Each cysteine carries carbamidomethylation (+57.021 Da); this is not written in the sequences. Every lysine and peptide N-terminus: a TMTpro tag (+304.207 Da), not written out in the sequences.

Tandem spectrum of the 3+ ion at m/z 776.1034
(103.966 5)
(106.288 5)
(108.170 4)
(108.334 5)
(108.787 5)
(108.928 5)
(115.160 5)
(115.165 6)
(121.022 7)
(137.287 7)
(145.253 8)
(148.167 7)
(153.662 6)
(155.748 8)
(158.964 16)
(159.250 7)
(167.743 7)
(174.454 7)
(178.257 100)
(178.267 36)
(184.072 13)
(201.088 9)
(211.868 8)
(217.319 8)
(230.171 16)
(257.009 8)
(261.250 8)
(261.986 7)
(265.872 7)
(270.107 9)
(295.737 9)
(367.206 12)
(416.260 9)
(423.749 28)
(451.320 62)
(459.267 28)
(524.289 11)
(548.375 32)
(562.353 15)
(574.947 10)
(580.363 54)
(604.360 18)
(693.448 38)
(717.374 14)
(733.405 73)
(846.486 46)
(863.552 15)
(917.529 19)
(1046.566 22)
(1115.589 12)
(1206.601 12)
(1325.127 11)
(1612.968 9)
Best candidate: EVAELAECIGSGLIQ(+0.98)K, confident
Chemical formula: C89[13C]14H174N20[15N]4O33S; Calculated monoisotopic mass: 2325.2747 Da; Precursor mass error: +5.9 ppm; Cleavages seen: 10 of 15; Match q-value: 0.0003; From protein: Long-chain-fatty-acid--CoA ligase 1 (Acsl1, P41216); Location: 126-141; Protein's organism: Mus musculus; Precursor neutral mass: 2325.288 Da
Ion assignments:
| m/z | ion |
|---|---|
| 451.320 | y1 |
| 580.363 | y2 |
| 693.448 | y3 |
| 863.552 | y5 |
| 604.360 | b3 |
| 733.405 | b4 |
| 846.486 | b5 |
| 917.529 | b6 |
| 1046.566 | b7 |
| 1206.601 | b8 |
| 562.353 | y2-H2O |

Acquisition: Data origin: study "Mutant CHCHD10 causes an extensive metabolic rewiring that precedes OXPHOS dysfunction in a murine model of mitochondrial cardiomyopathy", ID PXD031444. The sample originates from Mus musculus. Experimental condition: material: heart. The protease here was trypsin. Recorded with HCD fragmentation (instrument: Orbitrap Fusion Lumos).